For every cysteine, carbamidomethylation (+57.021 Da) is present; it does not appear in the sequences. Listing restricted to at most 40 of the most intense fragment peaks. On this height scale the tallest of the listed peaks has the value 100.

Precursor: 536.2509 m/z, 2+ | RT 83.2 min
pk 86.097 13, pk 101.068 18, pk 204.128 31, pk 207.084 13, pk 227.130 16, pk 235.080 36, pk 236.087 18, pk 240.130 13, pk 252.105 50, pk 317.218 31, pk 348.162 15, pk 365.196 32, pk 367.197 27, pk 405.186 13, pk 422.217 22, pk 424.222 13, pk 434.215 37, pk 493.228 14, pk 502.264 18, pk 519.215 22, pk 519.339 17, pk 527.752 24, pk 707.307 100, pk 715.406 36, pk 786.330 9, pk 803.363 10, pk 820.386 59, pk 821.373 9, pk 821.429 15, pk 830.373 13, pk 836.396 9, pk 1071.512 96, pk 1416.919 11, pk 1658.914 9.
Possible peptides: {"NHIGTDCVR": "probable, 95%"}
Calculated monoisotopic mass: 1070.4927 Da
Precursor mass error: -5.1 ppm
Bonds covered: 4 of 8
Measured neutral mass: 1070.487 Da
Marked peaks: 434.215 y3, 707.307 y6, 820.386 y7, 252.105 b2, 365.196 b3, 422.217 b4, 803.363 y7-NH3, 235.080 b2-NH3, 348.162 b3-NH3, 405.186 b4-NH3, 86.097 imm L/I

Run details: Recorded for this sample: organism: Helicobacter pylori. Protease: trypsin.